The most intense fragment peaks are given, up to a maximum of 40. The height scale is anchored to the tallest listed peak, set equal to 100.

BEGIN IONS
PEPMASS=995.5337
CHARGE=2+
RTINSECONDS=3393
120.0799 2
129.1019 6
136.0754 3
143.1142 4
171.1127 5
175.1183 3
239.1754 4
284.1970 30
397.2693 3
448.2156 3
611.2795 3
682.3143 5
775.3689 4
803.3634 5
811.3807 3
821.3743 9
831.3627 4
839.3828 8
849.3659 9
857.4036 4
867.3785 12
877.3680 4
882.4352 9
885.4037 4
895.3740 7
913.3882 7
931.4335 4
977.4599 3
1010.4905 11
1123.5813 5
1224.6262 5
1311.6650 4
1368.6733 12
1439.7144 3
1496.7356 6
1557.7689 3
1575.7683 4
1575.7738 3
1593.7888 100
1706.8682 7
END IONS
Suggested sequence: GIILPGAGSTIQSLAYASDR
Match confidence: near certain
Modified residues: none; Calculated mass: 1989.0531 Da; Cleavages seen: 15 of 19
Peak labels: 136.0754: immonium Y | 171.1127: b2 | 175.1183: y1 | 284.1970: b3 | 448.2156: y4 | 611.2795: y5 | 682.3143: y6 | 882.4352: y8 | 1010.4905: y9 | 1123.5813: y10 | 1224.6262: y11 | 1311.6650: y12 | 1368.6733: y13 | 1439.7144: y14 | 1496.7356: y15 | 1575.7738: y16-H2O | 1593.7888: y16 | 1706.8682: y17

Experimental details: The proteins underwent trypsin digestion.